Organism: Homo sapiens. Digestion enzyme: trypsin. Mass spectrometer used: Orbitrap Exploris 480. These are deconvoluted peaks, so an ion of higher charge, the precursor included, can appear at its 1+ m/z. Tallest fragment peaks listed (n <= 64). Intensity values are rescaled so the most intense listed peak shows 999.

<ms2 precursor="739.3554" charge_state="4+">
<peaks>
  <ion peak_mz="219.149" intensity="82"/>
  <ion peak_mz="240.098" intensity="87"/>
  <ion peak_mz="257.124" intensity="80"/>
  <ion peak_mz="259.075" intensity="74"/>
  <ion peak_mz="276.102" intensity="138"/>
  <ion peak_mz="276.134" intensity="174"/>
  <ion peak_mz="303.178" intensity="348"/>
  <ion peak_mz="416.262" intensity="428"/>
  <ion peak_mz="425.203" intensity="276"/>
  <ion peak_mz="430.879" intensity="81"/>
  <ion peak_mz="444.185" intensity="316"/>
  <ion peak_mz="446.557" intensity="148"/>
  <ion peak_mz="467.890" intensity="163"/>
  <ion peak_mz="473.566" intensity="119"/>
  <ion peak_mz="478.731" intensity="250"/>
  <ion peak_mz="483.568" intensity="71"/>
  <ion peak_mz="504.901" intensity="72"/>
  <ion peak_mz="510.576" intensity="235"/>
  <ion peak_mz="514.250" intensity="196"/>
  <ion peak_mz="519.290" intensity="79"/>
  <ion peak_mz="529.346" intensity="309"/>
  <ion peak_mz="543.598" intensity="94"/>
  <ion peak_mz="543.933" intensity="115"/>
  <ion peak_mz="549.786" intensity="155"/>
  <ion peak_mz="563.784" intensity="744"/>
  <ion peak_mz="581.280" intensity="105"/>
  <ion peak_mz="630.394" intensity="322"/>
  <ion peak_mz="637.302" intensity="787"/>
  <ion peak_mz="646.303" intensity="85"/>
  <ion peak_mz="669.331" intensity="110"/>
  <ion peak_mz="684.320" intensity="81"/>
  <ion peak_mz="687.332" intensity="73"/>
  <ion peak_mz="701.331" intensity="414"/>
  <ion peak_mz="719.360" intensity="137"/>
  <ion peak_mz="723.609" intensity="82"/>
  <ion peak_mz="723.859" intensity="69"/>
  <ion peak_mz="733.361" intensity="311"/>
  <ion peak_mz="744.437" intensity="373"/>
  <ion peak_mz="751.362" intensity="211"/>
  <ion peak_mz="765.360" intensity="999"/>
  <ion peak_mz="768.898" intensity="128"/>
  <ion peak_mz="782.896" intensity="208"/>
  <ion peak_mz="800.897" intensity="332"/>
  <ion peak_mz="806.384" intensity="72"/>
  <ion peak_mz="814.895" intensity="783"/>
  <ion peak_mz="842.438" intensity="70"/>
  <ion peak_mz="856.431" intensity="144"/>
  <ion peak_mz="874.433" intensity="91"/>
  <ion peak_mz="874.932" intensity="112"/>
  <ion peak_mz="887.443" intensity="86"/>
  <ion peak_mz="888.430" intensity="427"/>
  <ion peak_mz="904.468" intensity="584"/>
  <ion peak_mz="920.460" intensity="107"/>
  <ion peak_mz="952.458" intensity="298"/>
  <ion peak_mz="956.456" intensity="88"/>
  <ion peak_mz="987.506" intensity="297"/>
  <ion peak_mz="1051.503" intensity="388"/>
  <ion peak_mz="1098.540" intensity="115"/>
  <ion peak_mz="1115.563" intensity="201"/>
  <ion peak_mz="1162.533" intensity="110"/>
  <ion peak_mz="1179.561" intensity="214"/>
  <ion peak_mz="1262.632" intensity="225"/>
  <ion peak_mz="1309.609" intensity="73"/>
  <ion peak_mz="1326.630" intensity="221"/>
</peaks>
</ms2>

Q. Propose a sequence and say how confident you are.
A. GRDDLRQDAVM(ox)QQVFQM(ox)C(cam)NTLLQR
Estimated confidence: 99%

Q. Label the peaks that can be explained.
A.
m/z 257.12: internal QQ
m/z 276.10: internal M(ox)Q
m/z 276.13: internal FQ
m/z 303.18: y2
m/z 416.26: y3
m/z 425.20: b11+++
m/z 444.19: b4
m/z 467.89: b12+++
m/z 478.73: b8++
m/z 510.58: b13+++
m/z 514.25: b9++
m/z 529.35: y4
m/z 543.60: b14+++
m/z 543.93: b14+++ 13C
m/z 563.78: b10++
m/z 581.28: y9-H2O++
m/z 630.39: y5
m/z 637.30: b11++
m/z 684.32: b17+++
m/z 701.33: b12++
m/z 744.44: y6
m/z 765.36: b13++
m/z 806.38: b14-NH3++
m/z 814.90: b14++
m/z 887.44: y7-NH3
m/z 888.43: b15++
m/z 904.47: y7
m/z 952.46: b16++
m/z 956.46: b8
m/z 987.51: y8-CH4SO
m/z 1051.50: y8
m/z 1115.56: y9-CH4SO
m/z 1162.53: y9-NH3
m/z 1179.56: y9
m/z 1262.63: y10-CH4SO
m/z 1309.61: y10-NH3
m/z 1326.63: y10

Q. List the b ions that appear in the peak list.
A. b4, b8, b9, b10, b11, b12, b13, b14, b15, b16 and b17.

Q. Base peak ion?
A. Ion b13++ is the peak at m/z 765.360: the first 13 residues (GRDDLRQDAVMQQ), charge 2+.

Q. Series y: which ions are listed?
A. y2, y3, y4, y5, y6, y7, y8, y9 and y10.

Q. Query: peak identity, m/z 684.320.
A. The peak at m/z 684.320 is assigned to b17+++, which represents the first 17 residues (GRDDLRQDAVMQQVFQM), charge 3+.